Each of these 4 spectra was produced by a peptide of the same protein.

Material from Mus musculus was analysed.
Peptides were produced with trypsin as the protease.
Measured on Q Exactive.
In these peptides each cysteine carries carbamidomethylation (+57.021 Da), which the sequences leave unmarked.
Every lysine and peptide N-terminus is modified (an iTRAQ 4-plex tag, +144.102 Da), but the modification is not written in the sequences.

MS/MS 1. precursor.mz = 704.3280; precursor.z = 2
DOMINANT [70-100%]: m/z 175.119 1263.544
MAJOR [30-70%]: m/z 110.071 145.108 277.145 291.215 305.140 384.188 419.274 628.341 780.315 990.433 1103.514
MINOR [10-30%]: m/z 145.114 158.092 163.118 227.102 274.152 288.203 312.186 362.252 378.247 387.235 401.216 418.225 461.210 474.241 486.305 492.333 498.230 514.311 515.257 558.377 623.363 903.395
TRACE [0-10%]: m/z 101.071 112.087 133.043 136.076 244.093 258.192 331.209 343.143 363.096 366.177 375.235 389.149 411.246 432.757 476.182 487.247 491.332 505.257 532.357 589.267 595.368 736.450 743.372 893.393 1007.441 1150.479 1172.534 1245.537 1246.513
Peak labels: y_1 +R at 175.119, y_3 +PE at 401.216, y_4 +N at 515.257, y_5 +L at 628.341, y_6 +D at 743.372, y_7 +C at 903.395, y_8 +S at 990.433, y_9 +L at 1103.514, b_1 +C at 305.140, b_2 +L at 418.225, b_3 +S at 505.257, b_5 +CD at 780.315, b_6 +L at 893.393, b_7 +N at 1007.441, y_1-NH3 at 158.092, y_3-NH3 at 384.188, y_4-NH3 at 498.230, b_3-H2O at 487.247, a_1 at 277.145, internal PE at 227.102, internal SCD at 363.096, internal CDL at 389.149, internal LSCD at 476.182, imm R-NH3 at 112.087, imm C(cam) at 133.043, tag ion at 145.108
Potential peptides:
1. CLSCDLNPER (almost certain, 99%)

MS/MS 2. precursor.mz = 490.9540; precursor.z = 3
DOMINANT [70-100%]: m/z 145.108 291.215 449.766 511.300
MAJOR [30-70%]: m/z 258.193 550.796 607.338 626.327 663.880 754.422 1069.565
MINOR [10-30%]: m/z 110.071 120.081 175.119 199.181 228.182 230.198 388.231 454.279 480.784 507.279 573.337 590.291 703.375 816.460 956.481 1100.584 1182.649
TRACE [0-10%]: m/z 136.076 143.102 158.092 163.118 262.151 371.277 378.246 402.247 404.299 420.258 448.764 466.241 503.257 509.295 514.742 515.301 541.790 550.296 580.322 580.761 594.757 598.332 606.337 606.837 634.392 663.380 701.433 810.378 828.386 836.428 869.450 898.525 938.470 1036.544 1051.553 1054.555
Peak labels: y_1 +K at 291.215, y_2 +Y at 454.279, y_3 +G at 511.300, y_4 +D at 626.327, y_5 +K at 898.525, y_5^2 at 449.766, y_6^2 +D at 507.279, y_7 +S at 1100.584, y_7^2 at 550.796, y_8^2 +I at 607.338, b_1 +I at 258.193, b_2 +I at 371.277, b_4 +SD at 573.337, b_6^2 +KD at 480.784, b_7^2 +G at 509.295, y_7-H2O^2 at 541.790, y_8-H2O^2 at 598.332, a_1 at 230.198, internal DK at 388.231, internal DKD at 503.257, internal SDKD at 590.291, imm Y at 136.076, tag ion at 145.108
Potential peptides:
1. IISDKDGYK (almost certain, 99%)

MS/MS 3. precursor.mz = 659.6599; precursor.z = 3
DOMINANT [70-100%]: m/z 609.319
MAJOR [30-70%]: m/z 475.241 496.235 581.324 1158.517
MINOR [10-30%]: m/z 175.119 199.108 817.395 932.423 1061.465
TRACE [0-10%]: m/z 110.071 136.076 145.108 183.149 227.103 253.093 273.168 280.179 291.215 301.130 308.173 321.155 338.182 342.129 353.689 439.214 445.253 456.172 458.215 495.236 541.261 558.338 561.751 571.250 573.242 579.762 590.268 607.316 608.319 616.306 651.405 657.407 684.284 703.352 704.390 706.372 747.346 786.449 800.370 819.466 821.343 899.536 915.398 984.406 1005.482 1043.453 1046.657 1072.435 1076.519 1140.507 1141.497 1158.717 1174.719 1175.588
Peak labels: y_1 +R at 175.119, y_2 +Y at 338.182, y_3 +H at 475.241, y_4 +D at 590.268, y_5 +L at 703.352, y_6 +N at 817.395, y_7 +D at 932.423, y_8 +E at 1061.465, y_9 +P at 1158.517, y_9^2 at 579.762, b_1 +Y at 308.173, b_2 +M at 439.214, b_3 +G at 496.235, b_4 +L at 609.319, b_5 +P at 706.372, y_2-NH3 at 321.155, y_3-NH3 at 458.215, y_4-NH3 at 573.242, y_6-NH3 at 800.370, y_7-NH3 at 915.398, y_8-H2O at 1043.453, y_9-H2O at 1140.507, y_9-NH3 at 1141.497, y_9-NH3^2 at 571.250, a_1 at 280.179, a_4 at 581.324, internal PE-CO at 199.108, internal PE at 227.103, internal DH at 253.093, internal HY at 301.130, internal PED at 342.129, internal PEDN at 456.172, internal PEDNLD at 684.284, imm H at 110.071, imm Y at 136.076, tag ion at 145.108
Potential peptides:
1. YMGLPIPEDNLDHYR (almost certain, 99%)

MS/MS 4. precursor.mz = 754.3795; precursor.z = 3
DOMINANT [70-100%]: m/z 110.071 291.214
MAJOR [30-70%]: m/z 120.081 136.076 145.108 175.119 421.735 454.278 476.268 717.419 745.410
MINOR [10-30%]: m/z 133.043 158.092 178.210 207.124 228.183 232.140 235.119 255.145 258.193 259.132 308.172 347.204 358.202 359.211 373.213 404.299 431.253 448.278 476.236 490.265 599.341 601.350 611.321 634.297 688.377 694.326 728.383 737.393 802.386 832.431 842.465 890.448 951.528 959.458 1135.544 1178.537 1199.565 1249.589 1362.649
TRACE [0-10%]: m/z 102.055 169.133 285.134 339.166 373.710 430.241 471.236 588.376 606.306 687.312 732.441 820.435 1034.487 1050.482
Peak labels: y_1 +K at 291.214, y_2 +Y at 454.278, y_3 +F at 601.350, y_4 +S at 688.377, y_6 +GS at 832.431, y_8 +SD at 1034.487, y_9 +T at 1135.544, b_2 +FR at 448.278, b_5 +PAE at 745.410, b_5^2 at 373.213, b_6 +P at 842.465, b_6^2 at 421.735, b_7^2 +H at 490.265, b_2-NH3 at 431.253, b_4-NH3 at 599.341, b_5-NH3 at 728.383, a_5 at 717.419, internal PH-CO at 207.124, internal PH at 235.119, internal HF at 285.134, imm E at 102.055, imm H at 110.071, imm F at 120.081, imm Y at 136.076, tag ion at 145.108
Potential peptides:
1. FRPAEPHFTSDGSSFYK (almost certain, 99%)

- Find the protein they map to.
  Dipeptidyl peptidase 4 (Dpp4, P28843).

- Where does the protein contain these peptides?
  FRPAEPHFTSDGSSFYK (351-367), IISDKDGYK (368-376), CLSCDLNPER (438-447), YMGLPIPEDNLDHYR (664-678).

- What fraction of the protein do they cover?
  51 of 760 residues (7%).